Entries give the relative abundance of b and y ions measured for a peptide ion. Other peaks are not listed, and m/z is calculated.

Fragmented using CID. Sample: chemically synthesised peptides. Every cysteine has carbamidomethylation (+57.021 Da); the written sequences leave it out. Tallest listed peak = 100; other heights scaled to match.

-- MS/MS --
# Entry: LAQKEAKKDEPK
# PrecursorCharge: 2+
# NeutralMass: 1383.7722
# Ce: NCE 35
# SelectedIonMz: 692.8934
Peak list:
244.166	17 y2
313.187	8 b3
373.208	5 y3
472.756	2 y8++
488.235	15 y4
570.325	14 b5
571.314	33 b10++
600.833	26 y10++
616.330	20 y5
619.841	28 b11++
636.351	18 y11++
641.362	7 b6
744.425	11 y6
769.457	12 b7
815.462	27 y7
897.552	15 b8
944.505	40 y8
1012.579	43 b9
1072.600	19 y9
1141.621	100 b10

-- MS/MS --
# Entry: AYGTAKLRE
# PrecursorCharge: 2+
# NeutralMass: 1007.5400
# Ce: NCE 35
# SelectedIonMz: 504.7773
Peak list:
235.108	14 b2
273.174	3 y4++
292.129	6 b3
296.658	6 b6++
304.162	23 y2
308.692	4 y5++
359.216	20 y6++
387.727	100 y7++
393.177	7 b4
417.246	39 y3
431.251	74 b8++
464.214	16 b5
469.259	50 y8++
545.341	27 y4
592.309	9 b6
616.378	49 y5
705.393	14 b7
717.425	17 y6
774.447	77 y7
937.510	1 y8

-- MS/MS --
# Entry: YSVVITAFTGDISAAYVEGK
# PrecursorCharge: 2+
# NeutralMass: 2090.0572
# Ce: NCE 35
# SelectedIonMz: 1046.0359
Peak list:
333.177	4 y3
350.171	1 b3
432.245	15 y4
449.239	4 b4
562.324	5 b5
595.309	23 y5
663.371	2 b6
666.346	17 y6
734.408	11 b7
737.383	25 y7
765.378	1 y15++
821.920	2 y16++
824.415	57 y8
871.454	3 y17++
881.477	10 b8
920.988	2 y18++
937.499	15 y9
964.504	24 y19++
982.524	13 b9
1052.526	7 y10
1109.547	100 y11
1154.573	13 b11
1210.595	68 y12
1267.657	24 b12
1354.689	14 b13
1357.663	90 y13
1425.726	6 b14
1428.701	32 y14
1496.763	13 b15
1529.748	59 y15
1642.832	19 y16
1659.826	11 b16
1741.901	2 y17
1758.895	11 b17
1887.938	10 b18
1944.959	3 b19

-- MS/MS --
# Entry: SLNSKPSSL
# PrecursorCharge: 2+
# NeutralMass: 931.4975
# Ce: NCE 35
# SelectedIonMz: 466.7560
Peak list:
201.123	32 b2
219.134	1 y2
315.166	4 b3
357.693	7 b7++
366.698	12 y7++
401.209	1 b8++
402.198	7 b4
403.219	24 y4
423.240	2 y8++
530.293	13 b5
531.314	10 y5
618.346	20 y6
714.378	6 b7
732.389	100 y7
801.410	5 b8

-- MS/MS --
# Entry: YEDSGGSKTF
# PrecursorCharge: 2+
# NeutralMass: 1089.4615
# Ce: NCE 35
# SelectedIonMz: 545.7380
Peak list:
166.086	11 y1
267.134	20 y2
293.113	50 b2
395.229	7 y3
408.140	23 b3
412.675	2 b8++
463.199	32 b9++
464.206	3 y9++
482.261	15 y4
495.172	14 b4
539.282	9 y5
596.304	24 y6
609.215	5 b6
683.336	28 y7
696.247	6 b7
798.363	100 y8
824.342	27 b8
925.390	32 b9
927.405	5 y9

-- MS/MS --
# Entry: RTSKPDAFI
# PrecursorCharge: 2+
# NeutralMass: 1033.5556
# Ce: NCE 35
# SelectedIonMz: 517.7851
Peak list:
258.156	4 b2
279.170	18 y2
343.185	28 b6++
345.188	8 b3
350.207	2 y3
378.704	21 b7++
452.238	100 b8++
465.234	2 y4
473.283	46 b4
562.287	15 y5
570.336	2 b5
685.363	36 b6
756.400	28 b7
878.462	2 y8
903.468	4 b8

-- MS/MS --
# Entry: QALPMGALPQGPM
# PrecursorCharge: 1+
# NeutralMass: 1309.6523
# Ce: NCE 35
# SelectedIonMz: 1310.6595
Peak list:
529.244	86 y5
541.280	4 b5
598.302	6 b6
642.328	18 y6
669.339	7 b7
713.365	1 y7
770.387	8 y8
782.423	39 b8
879.476	3 b9
901.427	1 y9
998.480	100 y10
1007.534	13 b10
1064.556	21 b11
1111.564	23 y11
1161.609	6 b12
1182.601	2 y12

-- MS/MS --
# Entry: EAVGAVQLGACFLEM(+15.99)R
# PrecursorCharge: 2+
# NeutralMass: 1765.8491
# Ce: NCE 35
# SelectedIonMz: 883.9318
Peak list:
300.155	1 b3
322.154	4 y2
428.214	6 b5
451.197	18 y3
500.223	2 y8++
527.282	7 b6
564.281	10 y4
620.794	2 y10++
655.341	9 b7
670.328	3 y11++
705.847	1 y12++
711.349	16 y5
734.358	11 y13++
768.425	32 b8
783.892	25 y14++
819.411	1 y15++
825.446	8 b9
871.380	29 y6
896.484	6 b10
942.417	19 y7
999.439	100 y8
1056.514	5 b11
1112.523	43 y9
1203.583	7 b12
1240.581	51 y10
1316.667	19 b13
1339.650	20 y11
1410.687	2 y12
1445.709	6 b14
1467.708	4 y13
1592.745	3 b15

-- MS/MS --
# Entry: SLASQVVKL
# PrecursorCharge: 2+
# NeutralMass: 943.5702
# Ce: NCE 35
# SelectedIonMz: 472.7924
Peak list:
201.123	39 b2
260.197	79 y2
272.160	13 b3
359.265	18 y3
372.734	6 y7++
407.245	71 b8++
429.276	2 y8++
458.334	9 y4
487.251	6 b5
586.320	19 b6
673.424	27 y6
685.388	93 b7
744.461	100 y7
813.483	51 b8

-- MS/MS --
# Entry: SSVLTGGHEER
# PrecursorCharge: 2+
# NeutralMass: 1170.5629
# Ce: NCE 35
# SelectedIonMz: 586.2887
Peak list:
175.071	4 b2
274.140	14 b3
304.162	7 y2
314.146	2 y5++
342.657	5 y6++
387.224	7 b4
393.180	15 y7++
433.204	8 y3
449.723	33 y8++
488.271	8 b5
499.233	25 b10++
542.773	7 y10++
545.293	2 b6
570.263	12 y4
627.284	21 y5
684.306	87 y6
739.373	5 b8
785.354	100 y7
868.416	7 b9
898.438	32 y8
997.458	16 b10

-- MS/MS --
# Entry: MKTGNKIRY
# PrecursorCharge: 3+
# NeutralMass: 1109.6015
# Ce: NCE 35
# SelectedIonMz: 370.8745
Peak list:
226.137	4 y3++
260.143	6 b2
290.184	2 y4++
330.679	2 b6++
338.182	5 y2
347.206	1 y5++
361.190	2 b3
418.212	3 b4
426.240	100 y7++
451.266	14 y3
465.271	3 b8++
490.288	58 y8++
660.350	1 b6

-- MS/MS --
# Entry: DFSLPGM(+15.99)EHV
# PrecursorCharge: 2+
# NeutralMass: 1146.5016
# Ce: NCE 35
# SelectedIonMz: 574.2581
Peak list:
263.103	9 b2
343.152	6 y6++
350.135	12 b3
399.694	7 y7++
443.210	8 y8++
463.219	16 b4
515.719	7 b9++
516.745	3 y9++
560.271	2 b5
588.245	2 y5
685.297	100 y6
798.381	8 y7
885.413	16 y8

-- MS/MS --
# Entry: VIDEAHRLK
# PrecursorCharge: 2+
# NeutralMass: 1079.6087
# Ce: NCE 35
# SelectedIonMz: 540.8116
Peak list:
213.160	16 b2
260.197	8 y2
277.182	2 y4++
312.701	7 y5++
328.187	17 b3
377.222	35 y6++
411.217	23 b7++
416.298	32 y3
434.735	100 y7++
457.229	10 b4
467.759	23 b8++
491.277	54 y8++
528.266	8 b5
553.357	46 y4
624.394	40 y5
665.325	18 b6
753.437	30 y6
821.426	20 b7
868.464	79 y7
934.510	23 b8
981.548	1 y8

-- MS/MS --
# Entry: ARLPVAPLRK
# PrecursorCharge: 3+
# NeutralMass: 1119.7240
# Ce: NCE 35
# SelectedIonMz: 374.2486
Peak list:
219.645	12 b4++
228.146	2 b2
257.179	98 y4++
269.179	4 b5++
292.698	35 y5++
303.214	3 y2
304.698	38 b6++
341.230	22 b3
342.232	3 y6++
353.224	3 b7++
416.298	10 y3
438.282	3 b4
447.300	2 y8++
487.817	5 b9++
513.351	100 y4
537.351	56 b5
584.388	20 y5
608.388	36 b6